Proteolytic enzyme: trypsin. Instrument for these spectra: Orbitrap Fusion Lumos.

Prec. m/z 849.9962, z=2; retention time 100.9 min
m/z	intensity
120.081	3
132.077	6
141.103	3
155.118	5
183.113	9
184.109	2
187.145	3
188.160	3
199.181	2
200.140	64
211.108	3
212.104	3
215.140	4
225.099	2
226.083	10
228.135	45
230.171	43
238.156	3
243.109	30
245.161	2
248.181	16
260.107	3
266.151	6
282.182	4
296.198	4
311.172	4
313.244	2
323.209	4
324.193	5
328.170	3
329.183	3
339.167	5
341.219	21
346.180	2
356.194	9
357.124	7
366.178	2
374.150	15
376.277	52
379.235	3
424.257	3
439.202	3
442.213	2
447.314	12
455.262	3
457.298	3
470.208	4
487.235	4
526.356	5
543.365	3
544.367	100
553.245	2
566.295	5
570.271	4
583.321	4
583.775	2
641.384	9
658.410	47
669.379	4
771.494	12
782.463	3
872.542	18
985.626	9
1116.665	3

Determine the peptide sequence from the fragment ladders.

At charge 2+, a precursor m/z of 849.9962 gives a neutral mass of 1697.978 Da.

Here is the y series, read from the C-terminus and starting from water plus a proton (19.018):
y1 376.277: +357.259 = K(+229.16)
y2 447.314: +71.037 = A
y3 544.367: +97.053 = P
y4 658.410: +114.043 = N
y5 771.494: +113.084 = L/I
y6 872.542: +101.048 = T
y7 985.626: +113.084 = L/I
y8 1116.665: +131.039 = M
From the last y ion up to MH+: 582.32 = an open gap

b ions, from the N-terminus, starting at a proton (1.007):
b2 228.135: +227.128 = possibly A + R, or L/I + N, or Q + V
b3 341.219: +113.084 = L/I
b4 455.262: +114.043 = N
b5 583.321: +128.059 = Q

Result: (227.128 Da)LNQMLTLNPAK(tmt), incomplete where a mass is shown. Leu and Ile weigh the same, so both are written L.

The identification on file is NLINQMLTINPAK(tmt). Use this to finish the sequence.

NL weighs 227.127, for the gap of 227.128.
Peptide mass: 1697.970 Da (calculated).

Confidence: near certain
Fragment ions: {"544.367": "y3", "200.140": "a2", "376.277": "y1", "658.410": "y4", "228.135": "b2", "230.171": "tag ion", "243.109": "internal NQ", "341.219": "b3", "872.542": "y6", "374.150": "internal NQM", "447.314": "y2", "771.494": "y5", "641.384": "y4-17", "985.626": "y7", "356.194": "internal INQ", "526.356": "y3-18", "324.193": "b3-17", "566.295": "b5-17", "323.209": "b3-18", "215.140": "internal LT", "311.172": "internal TIN-18", "487.235": "internal INQM", "583.321": "b5", "1116.665": "y8", "187.145": "internal LT-28", "455.262": "b4", "329.183": "internal TIN", "211.108": "b2-17", "328.170": "internal MLT-18", "212.104": "internal NP", "260.107": "internal QM", "184.109": "internal NP-28", "346.180": "internal MLT"}